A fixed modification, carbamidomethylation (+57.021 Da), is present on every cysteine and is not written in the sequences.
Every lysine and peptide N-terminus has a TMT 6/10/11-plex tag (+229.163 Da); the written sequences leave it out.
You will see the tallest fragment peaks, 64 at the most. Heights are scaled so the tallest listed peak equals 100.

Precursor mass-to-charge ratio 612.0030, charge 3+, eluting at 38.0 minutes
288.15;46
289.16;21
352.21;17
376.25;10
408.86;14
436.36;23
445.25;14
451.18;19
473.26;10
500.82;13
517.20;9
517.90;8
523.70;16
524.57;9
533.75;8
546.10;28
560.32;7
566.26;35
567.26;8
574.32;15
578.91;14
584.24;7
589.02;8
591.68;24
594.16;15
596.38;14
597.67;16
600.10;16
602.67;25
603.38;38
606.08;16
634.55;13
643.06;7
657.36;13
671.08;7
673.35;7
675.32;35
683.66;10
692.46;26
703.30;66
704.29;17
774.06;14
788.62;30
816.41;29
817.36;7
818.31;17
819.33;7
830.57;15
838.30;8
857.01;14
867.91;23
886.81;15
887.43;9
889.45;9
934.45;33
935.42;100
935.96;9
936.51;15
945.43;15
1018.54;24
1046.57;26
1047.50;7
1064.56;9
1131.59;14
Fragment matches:
288.15,y2
352.21,y5++
408.86,y6++
436.36,b7-H2O++
445.25,b7++
451.18,y3
473.26,y7++ or y12+++
517.20,b3
523.70,y8++
566.26,y4
567.26,y4 isotope
574.32,b4
606.08,precursor-H2O+++
657.36,b5-H2O
675.32,b5
692.46,b11++
703.30,y5
704.29,y5 isotope
774.06,b12++
788.62,b6
816.41,y6
817.36,y6 isotope
830.57,b13++
889.45,b7
945.43,y7
1018.54,b8
1046.57,y8
1047.50,y8 isotope
1131.59,b9
First choice: STVGTITEIHDYLR 99%
Elemental formula: C78[13C]4H133N20[15N]O26; Precursor error: +2.0 ppm; Matched intensity: 50%; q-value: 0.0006; From protein: UvrABC system protein A (uvrA, Q8X5U9); Organism: Escherichia coli; Observed mass: 1832.987 Da; Order not shown by the fragments: S1-V3

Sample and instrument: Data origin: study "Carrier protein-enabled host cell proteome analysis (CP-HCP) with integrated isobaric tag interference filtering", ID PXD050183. Sampled organism(s): Escherichia coli. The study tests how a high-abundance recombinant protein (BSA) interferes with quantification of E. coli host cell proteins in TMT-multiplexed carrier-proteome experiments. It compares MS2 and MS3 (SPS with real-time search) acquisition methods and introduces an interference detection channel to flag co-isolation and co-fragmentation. Experimental condition: strain: DH5-alpha; material: cell lysate digest; medium: LB broth. Proteins were cut into peptides with trypsin. The instrument was Orbitrap Fusion, and the fragmentation method was CID. Low-resolution MS/MS; allow 0.5 m/z on fragment masses.